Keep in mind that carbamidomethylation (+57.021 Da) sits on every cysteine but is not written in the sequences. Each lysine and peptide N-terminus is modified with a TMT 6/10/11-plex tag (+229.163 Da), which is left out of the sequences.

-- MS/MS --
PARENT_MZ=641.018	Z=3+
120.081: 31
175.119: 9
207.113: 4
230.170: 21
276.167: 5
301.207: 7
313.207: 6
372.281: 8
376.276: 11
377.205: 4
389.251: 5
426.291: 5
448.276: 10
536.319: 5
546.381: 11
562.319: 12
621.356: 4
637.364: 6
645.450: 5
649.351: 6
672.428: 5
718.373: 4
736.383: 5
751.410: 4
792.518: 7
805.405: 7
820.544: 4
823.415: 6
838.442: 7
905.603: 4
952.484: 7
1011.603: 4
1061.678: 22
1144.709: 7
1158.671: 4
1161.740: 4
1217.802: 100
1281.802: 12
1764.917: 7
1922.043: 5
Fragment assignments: 175.119: y1 +R, 276.167: y2 +T, 1011.603: b4, 1158.671: b5 +F, 820.544: a3, 120.081: imm. F, 230.170: cleaved tag
Best hit: KNFYFLEMNTR (prob. 90%)
Explained intensity: 19%; Protein: Propionyl-CoA carboxylase alpha chain, mitochondrial (PCCA, P05165); Position in protein: 343-353; Organism: Homo sapiens; Neutral mass: 1920.032 Da; Order taken from the database: K1-Y4, L6-N9

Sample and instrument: The sample derives from Homo sapiens. Experimental condition: material: esophageal biopsy; multiplexed: Barrett's esophagus, paired adjacent normal and non-Barrett's control biopsies. Proteins were proteolysed with trypsin. Data acquired on Q Exactive HF-X. Fragment peaks have been charge-reduced to 1+ wherever their charge could be determined.